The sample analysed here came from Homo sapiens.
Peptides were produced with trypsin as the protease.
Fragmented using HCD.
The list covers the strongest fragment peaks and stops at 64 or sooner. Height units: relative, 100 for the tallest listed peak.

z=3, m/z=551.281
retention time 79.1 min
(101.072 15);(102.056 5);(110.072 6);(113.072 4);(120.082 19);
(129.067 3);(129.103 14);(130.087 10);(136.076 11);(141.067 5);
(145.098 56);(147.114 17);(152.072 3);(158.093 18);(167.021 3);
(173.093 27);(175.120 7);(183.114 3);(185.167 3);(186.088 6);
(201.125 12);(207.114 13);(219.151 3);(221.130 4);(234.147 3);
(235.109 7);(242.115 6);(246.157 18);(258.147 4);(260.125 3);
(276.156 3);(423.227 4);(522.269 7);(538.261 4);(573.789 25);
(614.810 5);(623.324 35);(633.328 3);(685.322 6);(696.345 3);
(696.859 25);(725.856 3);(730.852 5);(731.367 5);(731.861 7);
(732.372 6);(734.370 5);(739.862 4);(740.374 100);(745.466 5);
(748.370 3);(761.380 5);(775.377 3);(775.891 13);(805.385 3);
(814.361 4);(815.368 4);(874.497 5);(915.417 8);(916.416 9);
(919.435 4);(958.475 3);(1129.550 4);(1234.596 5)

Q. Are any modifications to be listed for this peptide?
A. Negative.

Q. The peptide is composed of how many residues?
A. A total of 15 residues.

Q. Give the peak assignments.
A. 740.37 is y13 2+ | 145.10 is a2 | 623.32 is y11 2+ | 173.09 is b2 | 573.79 is y10 2+ | 696.86 is y12 2+ | 120.08 is imm F | 158.09 is y1-NH3 | 246.16 is y2 | 775.89 is y14 2+ | 207.11 is int(SF-CO) | 522.27 is y4 | 235.11 is int(SF) | 175.12 is y1 | 731.86 is y13-NH3 2+ | 242.12 is b3-H2O | 731.37 is y13-H2O 2+ | 102.06 is imm E | 730.85 is b14-NH3 2+ | 614.81 is y11-NH3 2+ | 919.44 is y8 | 1129.55 is y10-NH3 | 805.39 is y7 | 748.37 is y6 | 260.13 is b3

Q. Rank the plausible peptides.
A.
1. TASFVARNGPEFEAR (confidence 99%)

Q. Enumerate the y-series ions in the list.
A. y1, y2, y4, y6, y7, y8, y10, y11, y12, y13 and y14.

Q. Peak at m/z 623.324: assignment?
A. Peak m/z 623.324 -> y11 2+: the last 11 residues (VARNGPEFEAR), charge 2+.